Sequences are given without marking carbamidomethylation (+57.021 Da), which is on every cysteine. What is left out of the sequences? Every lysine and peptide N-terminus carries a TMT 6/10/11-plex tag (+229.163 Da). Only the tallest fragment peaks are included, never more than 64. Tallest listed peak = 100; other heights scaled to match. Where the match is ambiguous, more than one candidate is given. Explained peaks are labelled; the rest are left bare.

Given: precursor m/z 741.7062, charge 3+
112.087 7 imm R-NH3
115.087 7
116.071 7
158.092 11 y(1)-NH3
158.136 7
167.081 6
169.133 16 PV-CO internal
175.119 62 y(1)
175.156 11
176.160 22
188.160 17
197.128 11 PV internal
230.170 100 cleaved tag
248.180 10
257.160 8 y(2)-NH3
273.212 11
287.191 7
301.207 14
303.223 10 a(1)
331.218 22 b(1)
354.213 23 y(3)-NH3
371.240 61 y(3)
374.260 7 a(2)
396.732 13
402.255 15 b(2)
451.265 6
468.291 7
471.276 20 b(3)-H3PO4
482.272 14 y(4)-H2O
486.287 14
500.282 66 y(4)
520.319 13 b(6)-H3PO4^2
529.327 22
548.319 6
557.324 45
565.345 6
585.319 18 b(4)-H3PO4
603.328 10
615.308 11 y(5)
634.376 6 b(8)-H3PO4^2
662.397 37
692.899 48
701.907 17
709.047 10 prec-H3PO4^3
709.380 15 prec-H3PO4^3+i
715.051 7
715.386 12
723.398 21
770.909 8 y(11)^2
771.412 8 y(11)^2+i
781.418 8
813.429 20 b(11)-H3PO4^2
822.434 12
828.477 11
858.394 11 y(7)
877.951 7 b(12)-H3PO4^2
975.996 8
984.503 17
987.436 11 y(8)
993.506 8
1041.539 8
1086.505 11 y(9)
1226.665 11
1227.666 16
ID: TAS(ph)NPKVENEDEPVR - 99%
Elemental formula: C85[13C]8H154N23[15N]2O35P; Monoisotopic mass: 2222.0986 Da; Mass error: -0.8 ppm; Matched intensity: 55%; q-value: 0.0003; Species: Homo sapiens; Residues whose order the peaks leave open: S3-N4, P5-K6, N9-E10, P13-V14

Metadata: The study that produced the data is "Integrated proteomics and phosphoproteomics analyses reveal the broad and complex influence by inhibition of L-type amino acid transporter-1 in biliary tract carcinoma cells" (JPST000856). Species: Homo sapiens. Experimental condition: strain: KKU-213; material: biliary tract cancer cells; extract: IMAC phosphopeptide enrichment. Proteins were proteolysed with trypsin. Note that the instrument was Q Exactive.